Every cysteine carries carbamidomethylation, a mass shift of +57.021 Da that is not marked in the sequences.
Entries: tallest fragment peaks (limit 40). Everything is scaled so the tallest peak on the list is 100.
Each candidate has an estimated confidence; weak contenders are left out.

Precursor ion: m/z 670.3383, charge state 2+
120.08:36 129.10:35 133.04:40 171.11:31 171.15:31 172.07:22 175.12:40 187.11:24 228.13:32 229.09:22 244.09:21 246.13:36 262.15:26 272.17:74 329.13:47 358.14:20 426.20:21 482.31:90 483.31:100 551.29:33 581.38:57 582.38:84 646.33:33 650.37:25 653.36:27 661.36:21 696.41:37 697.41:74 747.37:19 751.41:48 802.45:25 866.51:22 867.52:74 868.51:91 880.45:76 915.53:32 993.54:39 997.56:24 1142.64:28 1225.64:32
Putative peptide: VSCLETVW(+3.99)VSR - 0.90
Modifications: oxidation to kynurenine on W8; Molecular formula: C57H94N16O19S; Error: +1.4 ppm; Intensity explained: 24%; Species: Homo sapiens
Peak identities:
120.08 36 unassigned
129.10 35 unassigned
133.04 40 imm. C(cam)
171.11 31 unassigned
171.15 31 unassigned
172.07 22 unassigned
175.12 40 y1
187.11 24 b2
228.13 32 unassigned
229.09 22 unassigned
244.09 21 unassigned
246.13 36 unassigned
262.15 26 y2
272.17 74 unassigned
329.13 47 b3-H2O
358.14 20 unassigned
426.20 21 unassigned
482.31 90 unassigned
483.31 100 unassigned
551.29 33 y4
581.38 57 unassigned
582.38 84 unassigned
646.33 33 unassigned
650.37 25 y5
653.36 27 unassigned
661.36 21 unassigned
696.41 37 unassigned
697.41 74 unassigned
747.37 19 unassigned
751.41 48 y6
802.45 25 unassigned
866.51 22 unassigned
867.52 74 unassigned
868.51 91 unassigned
880.45 76 y7
915.53 32 unassigned
993.54 39 y8
997.56 24 unassigned
1142.64 28 unassigned
1225.64 32 unassigned

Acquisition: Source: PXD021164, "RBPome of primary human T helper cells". The sample analysed here came from Homo sapiens. Experimental condition: material: CD4+ T helper cells (TH0 culture); treatment: UV crosslinking; extract: oligo-dT RNA interactome capture eluate, RNase treated. Protein cleavage by trypsin. Instrument used: Q Exactive HF. Fragmentation used: HCD.